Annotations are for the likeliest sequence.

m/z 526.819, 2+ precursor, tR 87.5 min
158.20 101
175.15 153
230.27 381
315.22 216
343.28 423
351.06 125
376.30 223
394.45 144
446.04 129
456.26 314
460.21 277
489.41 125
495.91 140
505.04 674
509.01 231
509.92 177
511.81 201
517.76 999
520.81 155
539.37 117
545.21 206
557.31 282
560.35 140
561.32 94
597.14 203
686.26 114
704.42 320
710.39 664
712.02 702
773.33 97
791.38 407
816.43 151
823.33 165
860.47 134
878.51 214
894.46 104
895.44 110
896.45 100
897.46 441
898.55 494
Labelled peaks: [(175.15, "y1 +R"), (597.14, "y5"), (710.39, "y6 +L"), (343.28, "b1 +[+229.1629]-I"), (456.26, "b2 +L"), (557.31, "b3 +T"), (704.42, "b4 +F"), (791.38, "b5 +S"), (878.51, "b6 +S"), (539.37, "b3-H2O"), (773.33, "b5-H2O"), (860.47, "b6-H2O"), (315.22, "a1"), (517.76, "parent-H2O 2+")]
Sequences that fit: {"[+229.1629]-ILTFSSR": "99%"}
PTMs: a TMT 6/10/11-plex tag on the N-terminus | Formula: C45[13C]4H82N11[15N]O13 | Intensity explained: 43% | Backbone bonds with an ion: 6 of 6 | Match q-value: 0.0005 | Source protein: Ribosome biogenesis protein BRX1 (PAPYR_2940, A0ABQ8USL6) | Order taken from the database: none

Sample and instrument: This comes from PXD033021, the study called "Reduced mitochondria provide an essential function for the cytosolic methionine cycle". The sample was prepared from Paratrimastix pyriformis. The sample: material: cells; tmt channels: differential centrifugation subcellular fractions (LOPIT). The protease used was trypsin. Note that the data were acquired on Orbitrap Fusion with CID fragmentation. MS2 resolution: low (0.5 m/z tolerance).